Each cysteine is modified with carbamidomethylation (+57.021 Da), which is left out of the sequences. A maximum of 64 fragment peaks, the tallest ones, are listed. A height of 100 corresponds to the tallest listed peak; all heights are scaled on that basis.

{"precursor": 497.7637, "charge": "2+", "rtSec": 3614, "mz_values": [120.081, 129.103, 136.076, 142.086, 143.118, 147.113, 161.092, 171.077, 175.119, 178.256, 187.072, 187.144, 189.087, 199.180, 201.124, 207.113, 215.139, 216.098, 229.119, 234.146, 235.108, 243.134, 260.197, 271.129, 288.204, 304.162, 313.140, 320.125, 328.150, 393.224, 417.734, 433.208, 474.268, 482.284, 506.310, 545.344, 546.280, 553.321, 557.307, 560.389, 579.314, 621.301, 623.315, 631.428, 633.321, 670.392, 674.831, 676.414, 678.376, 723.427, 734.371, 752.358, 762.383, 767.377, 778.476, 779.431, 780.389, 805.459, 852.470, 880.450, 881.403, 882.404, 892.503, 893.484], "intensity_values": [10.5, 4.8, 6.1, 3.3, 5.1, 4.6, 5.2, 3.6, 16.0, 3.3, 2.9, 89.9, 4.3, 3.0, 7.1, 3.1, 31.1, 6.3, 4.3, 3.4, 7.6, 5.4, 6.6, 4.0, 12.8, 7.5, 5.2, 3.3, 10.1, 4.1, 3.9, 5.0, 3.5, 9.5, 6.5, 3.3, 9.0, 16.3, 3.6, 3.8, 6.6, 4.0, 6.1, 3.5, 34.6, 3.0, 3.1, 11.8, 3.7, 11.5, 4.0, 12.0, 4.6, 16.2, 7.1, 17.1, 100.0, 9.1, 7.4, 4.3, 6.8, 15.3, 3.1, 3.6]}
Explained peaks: y1 +R (175.119), y2 +E (304.162), y3 +E (433.208), y5 +SL (633.321), y6 +F (780.389), b2 +TL (215.139), y6-H2O (762.383), a2 (187.144), internal SL (201.124), internal FS-CO (207.113), internal FS (235.108), internal LE (243.134), immonium F (120.081)
Hits:
#1 TLFSLEER	near certain
PTMs: none; Chemical formula: C44H71N11O15; Theoretical neutral mass: 993.5131 Da; Mass error: -0.3 ppm; Intensity explained: 50%; Bond coverage: 5 of 7; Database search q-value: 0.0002; Observed mass: 993.513 Da

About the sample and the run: The analysed material came from Moorella thermoacetica ATCC 39073. Experimental condition: strain: ATCC 39073. Protein cleavage by trypsin. Acquisition details: instrument Orbitrap Fusion Lumos, fragmentation HCD.